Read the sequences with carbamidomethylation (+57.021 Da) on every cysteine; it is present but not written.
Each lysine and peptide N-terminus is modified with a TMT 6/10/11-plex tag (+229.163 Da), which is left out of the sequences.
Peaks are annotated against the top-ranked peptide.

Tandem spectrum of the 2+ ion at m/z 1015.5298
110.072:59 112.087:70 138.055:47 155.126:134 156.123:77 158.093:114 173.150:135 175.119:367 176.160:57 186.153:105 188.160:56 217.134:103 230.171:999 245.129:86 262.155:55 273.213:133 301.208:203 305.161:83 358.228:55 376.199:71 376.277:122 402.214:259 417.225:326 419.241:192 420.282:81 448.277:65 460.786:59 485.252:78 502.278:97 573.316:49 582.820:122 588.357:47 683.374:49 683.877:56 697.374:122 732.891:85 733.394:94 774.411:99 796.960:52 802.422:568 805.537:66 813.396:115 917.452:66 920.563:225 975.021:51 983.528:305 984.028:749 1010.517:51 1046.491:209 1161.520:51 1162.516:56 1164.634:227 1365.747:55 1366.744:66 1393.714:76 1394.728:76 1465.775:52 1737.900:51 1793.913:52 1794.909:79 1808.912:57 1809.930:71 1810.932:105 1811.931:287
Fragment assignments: 112.087: Imm-R-NH3, 158.093: y1-NH3, 175.119: y1, 230.171: whole tag, 273.213: a1, 301.208: b1, 305.161: y2-NH3, 402.214: y3-NH3, 419.241: y3, 420.282: a2, 448.277: b2, 502.278: y4-CH4SO, 573.316: y5-CH4SO, 582.820: b6++, 697.374: b8++, 732.891: b9++, 733.394: b9++ isotope, 802.422: y7-CH4SO, 805.537: b3, 917.452: y8-CH4SO, 920.563: b4, 983.528: prec-CH4SO++, 1046.491: y9-CH4SO, 1161.520: y10-CH4SO, 1162.516: y10-CH4SO isotope, 1164.634: b6
Potential peptides:
1. AFKDEDTQAM[Oxidation]PFR (prob. 99%)
Mods: oxidation on M10 | Calculated monoisotopic mass: 2029.0345 Da | Matched intensity: 56%

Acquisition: Species: Mus musculus. Enzymatic digestion was performed using trypsin. The instrument was Q Exactive HF.